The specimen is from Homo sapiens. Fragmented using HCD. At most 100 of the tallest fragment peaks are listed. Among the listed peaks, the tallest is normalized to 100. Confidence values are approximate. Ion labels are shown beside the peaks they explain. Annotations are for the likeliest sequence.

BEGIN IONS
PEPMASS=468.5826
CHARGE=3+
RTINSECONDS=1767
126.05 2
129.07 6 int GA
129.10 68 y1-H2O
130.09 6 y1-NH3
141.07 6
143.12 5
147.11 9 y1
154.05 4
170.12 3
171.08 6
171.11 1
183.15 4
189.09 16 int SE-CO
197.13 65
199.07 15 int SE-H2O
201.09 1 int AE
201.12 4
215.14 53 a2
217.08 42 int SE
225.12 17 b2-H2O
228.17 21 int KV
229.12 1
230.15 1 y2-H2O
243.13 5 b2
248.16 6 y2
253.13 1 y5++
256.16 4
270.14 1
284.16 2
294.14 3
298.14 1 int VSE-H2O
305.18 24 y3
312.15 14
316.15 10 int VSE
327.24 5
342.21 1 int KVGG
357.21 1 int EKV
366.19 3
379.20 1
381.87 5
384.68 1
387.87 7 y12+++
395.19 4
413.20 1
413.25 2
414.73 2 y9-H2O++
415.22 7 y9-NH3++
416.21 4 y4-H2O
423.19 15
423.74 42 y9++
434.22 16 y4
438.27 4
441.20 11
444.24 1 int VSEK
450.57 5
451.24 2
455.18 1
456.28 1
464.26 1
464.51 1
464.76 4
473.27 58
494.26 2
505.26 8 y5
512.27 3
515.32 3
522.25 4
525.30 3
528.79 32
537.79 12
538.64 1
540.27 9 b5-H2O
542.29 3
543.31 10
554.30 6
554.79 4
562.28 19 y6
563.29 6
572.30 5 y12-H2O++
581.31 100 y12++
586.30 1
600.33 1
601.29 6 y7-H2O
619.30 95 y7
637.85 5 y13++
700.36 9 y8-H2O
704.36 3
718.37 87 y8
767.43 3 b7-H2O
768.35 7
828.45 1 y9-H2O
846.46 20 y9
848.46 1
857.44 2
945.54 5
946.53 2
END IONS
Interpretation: Q[+0.9840]LVSEKVGGAEGTK (prob. 90%) or Q[+0.9840]LSVEKVGGAEGTK (prob. 10%)
Modified residues: deamidation on Q1 | Theoretical neutral mass: 1402.7304 Da | Bonds covered: 11 of 13 | Protein: Endophilin-A2 (SH3GL1, Q99961) | Species: Homo sapiens | Observed mass: 1402.726 Da